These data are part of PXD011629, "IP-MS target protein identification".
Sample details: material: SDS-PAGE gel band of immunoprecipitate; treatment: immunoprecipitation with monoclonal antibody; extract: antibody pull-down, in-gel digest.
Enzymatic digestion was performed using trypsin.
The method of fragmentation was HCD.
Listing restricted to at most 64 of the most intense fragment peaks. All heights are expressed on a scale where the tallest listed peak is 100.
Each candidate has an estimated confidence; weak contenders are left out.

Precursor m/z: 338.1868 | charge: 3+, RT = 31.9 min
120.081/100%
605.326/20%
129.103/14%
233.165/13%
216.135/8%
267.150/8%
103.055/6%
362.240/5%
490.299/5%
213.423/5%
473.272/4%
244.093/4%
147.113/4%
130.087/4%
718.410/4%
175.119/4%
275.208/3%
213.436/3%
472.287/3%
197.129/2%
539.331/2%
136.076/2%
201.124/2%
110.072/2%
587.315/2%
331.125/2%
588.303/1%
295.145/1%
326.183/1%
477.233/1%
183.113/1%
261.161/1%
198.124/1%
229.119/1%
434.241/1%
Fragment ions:
120.081 Imm-F
129.103 y1-H2O
130.087 y1-NH3
147.113 y1
198.124 internal SK-H2O
201.124 internal ID-CO
216.135 internal SK
229.119 internal ID
233.165 internal FI-CO
244.093 internal DQ
261.161 internal FI
267.150 a2
275.208 y2
295.145 b2
331.125 internal DQS
362.240 y3
472.287 y4-H2O
473.272 y4-NH3
490.299 y4
587.315 y5-H2O
588.303 y5-NH3
605.326 y5
718.410 y6
Peptide: FFIDQSKK
Confidence in the match: 99%
PTMs: none
Molecular formula: C48H73N11O13
Monoisotopic mass: 1011.5389 Da
Precursor error: -0.4 ppm
Explained intensity: 88%
Cleavages seen: 6 of 7
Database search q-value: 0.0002
Protein's organism: Homo sapiens
Precursor neutral mass: 1011.539 Da
Residues the ladder does not order: none